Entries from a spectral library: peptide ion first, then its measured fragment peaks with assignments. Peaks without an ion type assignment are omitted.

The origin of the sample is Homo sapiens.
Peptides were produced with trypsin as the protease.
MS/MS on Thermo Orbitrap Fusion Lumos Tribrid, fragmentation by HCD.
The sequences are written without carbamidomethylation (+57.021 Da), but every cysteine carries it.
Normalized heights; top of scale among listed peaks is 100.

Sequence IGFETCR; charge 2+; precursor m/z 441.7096
84.044 2 immonium E-H2O
86.096 100 immonium L/I
102.054 2 immonium E
112.086 1 immonium R-NH3
120.080 44 immonium F
133.043 2 immonium C(cam)
143.117 4 a2
158.092 3 y1-NH3
171.112 7 b2
175.118 11 y1
177.102 8 int. GF-CO
205.097 3 int. GF
249.123 3 int. FE-CO
262.085 4 int. TC
277.117 2 int. FE
318.123 9 y2-NH3
334.139 2 int. GFE
335.148 3 y2
419.170 6 y3-NH3
436.197 18 y3
547.229 3 y4-H2O
565.239 12 y4
712.308 6 y5
769.329 19 y6
ID confidence: confident, 99%

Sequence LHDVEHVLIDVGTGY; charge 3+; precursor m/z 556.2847
110.071 29 immonium H
136.075 67 immonium Y
182.080 34 y1
239.102 23 y2
251.149 20 b2
366.176 27 b3
415.705 15 b7++
472.250 15 b8++
586.312 22 b10++
655.344 100 b12-H2O++
731.348 20 b6
802.414 56 a7
830.420 15 b7
ID confidence: confident, 99%